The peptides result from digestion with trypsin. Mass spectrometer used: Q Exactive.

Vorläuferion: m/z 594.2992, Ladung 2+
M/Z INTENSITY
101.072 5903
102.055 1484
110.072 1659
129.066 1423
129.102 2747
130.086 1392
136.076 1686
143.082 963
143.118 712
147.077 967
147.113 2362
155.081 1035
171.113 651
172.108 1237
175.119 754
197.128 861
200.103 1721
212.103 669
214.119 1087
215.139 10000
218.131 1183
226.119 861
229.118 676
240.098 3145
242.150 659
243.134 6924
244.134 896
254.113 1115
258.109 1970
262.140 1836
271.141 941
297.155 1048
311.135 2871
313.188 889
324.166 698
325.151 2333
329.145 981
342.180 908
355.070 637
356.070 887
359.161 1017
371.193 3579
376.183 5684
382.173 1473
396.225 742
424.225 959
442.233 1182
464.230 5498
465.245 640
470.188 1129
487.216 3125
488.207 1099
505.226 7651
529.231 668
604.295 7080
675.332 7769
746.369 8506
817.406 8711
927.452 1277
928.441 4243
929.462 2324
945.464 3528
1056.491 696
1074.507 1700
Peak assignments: 147.113 [y(1)+], 262.140 [y(2)+], 376.183 [y(3)+], 505.226 [y(4)+], 604.295 [y(5)+], 675.332 [y(6)+], 746.369 [y(7)+], 817.406 [y(8)+], 945.464 [y(9)+], 1074.507 [y(10)+], 243.134 [b(2)+], 371.193 [b(3)+], 442.233 [b(4)+], 129.102 [y(1)-H2O+], 130.086 [y(1)-NH3+], 359.161 [y(3)-NH3+], 487.216 [y(4)-H2O+], 927.452 [y(9)-H2O+], 928.441 [y(9)-NH3+], 464.230 [y(9)-H2O++], 1056.491 [y(10)-H2O+], 215.139 [a(2)+], 143.082 [internal AA], 143.118 [internal AV-CO], 171.113 [internal AV], 172.108 [internal QA-CO], 200.103 [internal QA], 214.119 [internal AAA], 229.118 [internal VE], 240.098 [internal EQ-H2O], 242.150 [internal AAV], 258.109 [internal EQ], 271.141 [internal QAA], 311.135 [internal EQA-H2O], 313.188 [internal AAAV], 329.145 [internal EQA], 342.180 [internal QAAA], 101.072 [imm(Q)], 102.055 [imm(E)]
Match: IEQAAAVENDK
Probability: 99%
Lower-ranked matches: none
Mods: none | Monoisotopic mass: 1186.5830 Da | Matched intensity: 82% | Measured neutral mass: 1186.584 Da | Order not shown by the fragments: none